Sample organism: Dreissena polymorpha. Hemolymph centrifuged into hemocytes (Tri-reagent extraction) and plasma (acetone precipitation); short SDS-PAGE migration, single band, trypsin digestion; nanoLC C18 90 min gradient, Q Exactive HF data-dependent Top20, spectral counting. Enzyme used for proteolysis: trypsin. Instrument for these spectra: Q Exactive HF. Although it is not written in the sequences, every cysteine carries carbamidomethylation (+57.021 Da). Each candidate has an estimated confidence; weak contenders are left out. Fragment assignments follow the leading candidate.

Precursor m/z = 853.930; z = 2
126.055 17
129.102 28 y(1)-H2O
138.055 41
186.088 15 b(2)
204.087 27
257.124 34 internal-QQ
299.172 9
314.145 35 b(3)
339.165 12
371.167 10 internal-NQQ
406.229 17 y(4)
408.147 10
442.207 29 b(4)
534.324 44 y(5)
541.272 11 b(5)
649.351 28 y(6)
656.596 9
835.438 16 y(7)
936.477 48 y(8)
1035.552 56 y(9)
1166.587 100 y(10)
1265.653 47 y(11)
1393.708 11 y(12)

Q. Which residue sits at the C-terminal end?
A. It is lysine (K).

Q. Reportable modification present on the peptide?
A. Negative.

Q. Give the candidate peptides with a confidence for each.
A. ANQQVMVTWDKGTTK
Assignment confidence: confident, 99%

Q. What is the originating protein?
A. MIB/HERC2 domain-containing protein (DPMN_077952, A0A9D3YQA5), residues 348 to 362.

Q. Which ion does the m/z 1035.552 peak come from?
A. m/z 1035.552 = y(9); the last 9 residues (VTWDKGTTK), charge 1+.